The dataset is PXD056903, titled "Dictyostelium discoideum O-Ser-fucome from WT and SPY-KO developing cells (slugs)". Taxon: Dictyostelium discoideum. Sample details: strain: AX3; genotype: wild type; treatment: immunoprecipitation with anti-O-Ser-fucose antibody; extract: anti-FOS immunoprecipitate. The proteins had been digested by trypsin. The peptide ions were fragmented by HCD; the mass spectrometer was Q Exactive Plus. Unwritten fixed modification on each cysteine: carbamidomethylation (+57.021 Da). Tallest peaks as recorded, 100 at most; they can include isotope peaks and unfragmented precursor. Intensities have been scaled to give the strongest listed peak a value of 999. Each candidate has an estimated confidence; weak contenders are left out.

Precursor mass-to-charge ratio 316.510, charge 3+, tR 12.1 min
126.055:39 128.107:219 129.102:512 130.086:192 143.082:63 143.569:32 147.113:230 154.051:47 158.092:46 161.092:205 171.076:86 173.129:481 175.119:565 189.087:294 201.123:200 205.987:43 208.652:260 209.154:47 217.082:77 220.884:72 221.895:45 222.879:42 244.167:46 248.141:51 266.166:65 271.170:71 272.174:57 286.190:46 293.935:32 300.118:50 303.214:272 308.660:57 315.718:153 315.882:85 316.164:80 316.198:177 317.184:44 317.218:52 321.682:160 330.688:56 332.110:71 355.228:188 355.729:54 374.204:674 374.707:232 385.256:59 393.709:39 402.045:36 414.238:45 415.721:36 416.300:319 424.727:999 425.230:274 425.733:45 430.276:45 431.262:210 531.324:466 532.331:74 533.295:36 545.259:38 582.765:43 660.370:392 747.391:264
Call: VTSEDIKR
Match confidence: 99%
Close rivals: none found
Chemical formula: C39H70N12O15
Monoisotopic mass: 946.5084 Da
Intensity explained: 67%
Backbone bonds with an ion: 7 of 7
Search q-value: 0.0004
Protein: Mitochondrial-processing peptidase subunit alpha-2 (mppA2, Q54F93)
Protein's organism: Dictyostelium discoideum
Neutral mass: 946.508 Da
Order not fixed by the main ion series: none
Labelled peaks: 175.119 y1 | 303.214 y2 | 416.300 y3 | 208.652 y3++ | 531.324 y4 | 266.166 y4++ | 660.370 y5 | 330.688 y5++ | 747.391 y6 | 374.204 y6++ | 424.727 y7++ | 201.123 b2 | 158.092 y1-NH3 | 286.190 y2-NH3 | 321.682 y5-H2O++ | 415.721 y7-H2O++ | 173.129 a2 | 161.092 TS-CO internal | 171.076 TS-H2O internal | 189.087 TS internal | 217.082 SE internal | 332.110 SED internal | 209.154 y3++ isotope | 374.707 y6++ isotope | 425.230 y7++ isotope | 425.733 y7++ 2nd isotope | 532.331 y4 isotope